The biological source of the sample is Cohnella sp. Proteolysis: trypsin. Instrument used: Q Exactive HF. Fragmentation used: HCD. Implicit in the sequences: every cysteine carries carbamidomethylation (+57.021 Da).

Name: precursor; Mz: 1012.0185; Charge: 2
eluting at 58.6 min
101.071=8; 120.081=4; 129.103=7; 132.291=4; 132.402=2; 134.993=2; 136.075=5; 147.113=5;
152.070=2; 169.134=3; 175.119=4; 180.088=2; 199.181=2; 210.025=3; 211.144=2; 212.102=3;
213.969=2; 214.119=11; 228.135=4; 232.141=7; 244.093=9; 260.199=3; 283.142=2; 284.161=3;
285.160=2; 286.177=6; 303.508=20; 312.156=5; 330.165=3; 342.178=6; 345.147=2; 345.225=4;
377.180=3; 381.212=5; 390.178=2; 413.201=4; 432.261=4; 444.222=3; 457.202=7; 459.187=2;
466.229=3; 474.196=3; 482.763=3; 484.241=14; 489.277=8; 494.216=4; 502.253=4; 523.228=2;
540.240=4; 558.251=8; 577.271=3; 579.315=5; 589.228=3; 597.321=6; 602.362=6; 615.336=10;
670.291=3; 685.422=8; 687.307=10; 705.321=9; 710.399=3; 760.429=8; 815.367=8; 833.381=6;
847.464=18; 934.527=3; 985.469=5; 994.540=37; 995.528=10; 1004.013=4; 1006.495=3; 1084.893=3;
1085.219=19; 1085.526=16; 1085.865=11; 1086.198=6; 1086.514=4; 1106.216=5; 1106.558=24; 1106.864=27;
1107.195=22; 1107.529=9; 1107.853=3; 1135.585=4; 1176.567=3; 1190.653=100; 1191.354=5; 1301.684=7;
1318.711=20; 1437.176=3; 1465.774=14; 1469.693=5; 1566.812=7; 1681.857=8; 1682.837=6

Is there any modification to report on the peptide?
No modifications to list.

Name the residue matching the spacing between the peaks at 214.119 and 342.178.
Observed difference: 128.059. Matching residue: glutamine (Q). Residue mass: 128.059.

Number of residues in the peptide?
20 residues in total.

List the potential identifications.
GGVQDTFQPVFSGTLGSLGR 99%

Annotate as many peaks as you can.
{"imm(Q)": 101.071, "imm(F)": 120.081, "y1": 175.119, "b3": 214.119, "int VQ": 228.135, "y2": 232.141, "int QD": 244.093, "b4": 342.178, "y3": 345.225, "int TFQ": 377.180, "y4": 432.261, "b5": 457.202, "y5": 489.277, "b6-H2O": 540.240, "b6": 558.251, "y6": 602.362, "b7-H2O": 687.307, "b7": 705.321, "y8": 760.429, "b8-H2O": 815.367, "b8": 833.381, "y9": 847.464, "y10": 994.540, "b11": 1176.567, "y12": 1190.653, "y13-NH3": 1301.684, "y13": 1318.711, "y14": 1465.774, "y16": 1681.857}